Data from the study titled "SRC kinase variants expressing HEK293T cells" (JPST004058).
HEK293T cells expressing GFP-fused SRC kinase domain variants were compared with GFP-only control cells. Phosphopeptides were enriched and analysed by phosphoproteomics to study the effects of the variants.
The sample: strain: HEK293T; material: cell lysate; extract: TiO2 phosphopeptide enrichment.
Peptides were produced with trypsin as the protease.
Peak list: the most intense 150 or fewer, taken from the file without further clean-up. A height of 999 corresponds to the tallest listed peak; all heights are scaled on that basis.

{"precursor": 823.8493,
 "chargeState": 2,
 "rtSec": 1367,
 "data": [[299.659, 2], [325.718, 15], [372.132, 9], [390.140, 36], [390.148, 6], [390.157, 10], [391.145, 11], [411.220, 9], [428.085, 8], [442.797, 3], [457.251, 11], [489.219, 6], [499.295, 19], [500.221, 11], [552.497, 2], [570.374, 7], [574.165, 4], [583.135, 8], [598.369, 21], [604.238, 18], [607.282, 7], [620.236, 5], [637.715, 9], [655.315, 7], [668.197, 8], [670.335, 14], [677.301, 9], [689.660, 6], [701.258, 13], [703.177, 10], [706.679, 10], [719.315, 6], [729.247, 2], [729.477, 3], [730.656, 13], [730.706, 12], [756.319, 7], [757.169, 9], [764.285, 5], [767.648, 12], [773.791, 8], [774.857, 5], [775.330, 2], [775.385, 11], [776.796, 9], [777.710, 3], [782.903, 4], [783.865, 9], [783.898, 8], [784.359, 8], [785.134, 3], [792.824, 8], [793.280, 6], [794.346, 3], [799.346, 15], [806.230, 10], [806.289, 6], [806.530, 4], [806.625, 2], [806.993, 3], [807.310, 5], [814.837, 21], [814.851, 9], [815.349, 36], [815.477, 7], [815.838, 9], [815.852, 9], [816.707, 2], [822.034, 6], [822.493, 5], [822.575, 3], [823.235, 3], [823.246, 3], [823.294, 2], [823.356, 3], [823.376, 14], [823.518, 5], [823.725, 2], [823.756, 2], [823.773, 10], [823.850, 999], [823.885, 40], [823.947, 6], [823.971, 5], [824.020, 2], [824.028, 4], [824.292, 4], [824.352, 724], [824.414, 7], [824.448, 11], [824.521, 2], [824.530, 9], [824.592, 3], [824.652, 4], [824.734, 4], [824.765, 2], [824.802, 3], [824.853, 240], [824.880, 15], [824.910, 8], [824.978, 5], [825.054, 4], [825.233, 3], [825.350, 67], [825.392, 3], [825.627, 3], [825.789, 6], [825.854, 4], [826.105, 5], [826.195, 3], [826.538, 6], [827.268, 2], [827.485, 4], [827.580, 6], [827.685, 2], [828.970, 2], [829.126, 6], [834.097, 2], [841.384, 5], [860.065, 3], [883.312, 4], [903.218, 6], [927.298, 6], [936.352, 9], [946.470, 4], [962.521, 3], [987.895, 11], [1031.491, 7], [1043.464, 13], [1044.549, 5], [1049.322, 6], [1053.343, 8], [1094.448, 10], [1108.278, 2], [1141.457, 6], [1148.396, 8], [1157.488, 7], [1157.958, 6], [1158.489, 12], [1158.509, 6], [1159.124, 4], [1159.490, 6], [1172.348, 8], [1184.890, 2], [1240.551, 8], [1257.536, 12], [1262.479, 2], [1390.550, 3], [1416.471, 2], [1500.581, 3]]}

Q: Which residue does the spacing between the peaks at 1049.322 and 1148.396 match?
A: The gap amounts to 99.074; the matching residue is valine (V) at residue mass 99.068.

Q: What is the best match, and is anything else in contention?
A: RTQIVY[+79.9663]SDDVY[+79.9663]K
Confidence in the match: 99%

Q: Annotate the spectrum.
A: 390.140 [y2], 489.219 [y3], 604.238 [y4], 806.289 [y6], 1049.322 [y7], 1148.396 [y8], 499.295 [b4], 598.369 [b5], 841.384 [b6], 1043.464 [b8], 1158.489 [b9], 1257.536 [b10], 1500.581 [b11], 372.132 [y2-H2O], 701.258 [y5-H2O], 1141.457 [b9-NH3], 570.374 [a5], 774.857 [precursor-H3PO4++], 814.837 [precursor-H2O++], 815.349 [precursor-NH3++], 823.850 [precursor++], 391.145 [y2 M+1], 815.852 [precursor-NH3++ M+1], 1159.490 [b9 M+1]

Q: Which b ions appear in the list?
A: b4, b5, b6, b8, b9, b10 and b11.

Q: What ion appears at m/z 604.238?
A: Peak m/z 604.238 -> y4: the last 4 residues (DVYK), charge 1+.

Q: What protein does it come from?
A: Negative elongation factor E (NELFE, P18615), residues 362 to 373.